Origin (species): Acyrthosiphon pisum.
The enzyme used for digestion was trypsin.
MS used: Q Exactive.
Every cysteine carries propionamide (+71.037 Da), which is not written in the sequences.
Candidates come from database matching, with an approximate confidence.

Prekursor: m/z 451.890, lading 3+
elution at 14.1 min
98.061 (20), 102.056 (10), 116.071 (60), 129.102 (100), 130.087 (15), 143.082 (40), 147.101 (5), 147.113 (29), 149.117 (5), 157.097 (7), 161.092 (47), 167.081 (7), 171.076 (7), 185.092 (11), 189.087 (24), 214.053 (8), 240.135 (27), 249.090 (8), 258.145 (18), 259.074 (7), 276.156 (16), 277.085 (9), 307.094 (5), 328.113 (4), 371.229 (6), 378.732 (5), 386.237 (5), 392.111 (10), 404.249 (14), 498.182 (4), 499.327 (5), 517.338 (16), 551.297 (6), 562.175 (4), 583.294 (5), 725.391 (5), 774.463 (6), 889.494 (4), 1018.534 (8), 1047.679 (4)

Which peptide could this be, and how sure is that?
{"STM[Oxidation]EDEKIKEK": 0.99}

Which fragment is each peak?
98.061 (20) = n/a, 102.056 (10) = immonium E, 116.071 (60) = n/a, 129.102 (100) = y1-H2O, 130.087 (15) = y1-NH3, 143.082 (40) = n/a, 147.101 (5) = n/a, 147.113 (29) = y1, 149.117 (5) = n/a, 157.097 (7) = n/a, 161.092 (47) = a2, 167.081 (7) = n/a, 171.076 (7) = b2-H2O, 185.092 (11) = n/a, 189.087 (24) = b2, 214.053 (8) = n/a, 240.135 (27) = n/a, 249.090 (8) = n/a, 258.145 (18) = y2-H2O, 259.074 (7) = n/a, 276.156 (16) = y2, 277.085 (9) = n/a, 307.094 (5) = n/a, 328.113 (4) = n/a, 371.229 (6) = EKI internal, 378.732 (5) = y6-H2O²⁺, 386.237 (5) = y3-H2O, 392.111 (10) = M[Oxidation]ED internal, 404.249 (14) = y3, 498.182 (4) = n/a, 499.327 (5) = y4-H2O, 517.338 (16) = y4, 551.297 (6) = n/a, 562.175 (4) = b5-H2O, 583.294 (5) = y9²⁺, 725.391 (5) = n/a, 774.463 (6) = y6, 889.494 (4) = y7, 1018.534 (8) = y8, 1047.679 (4) = n/a

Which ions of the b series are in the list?
b2.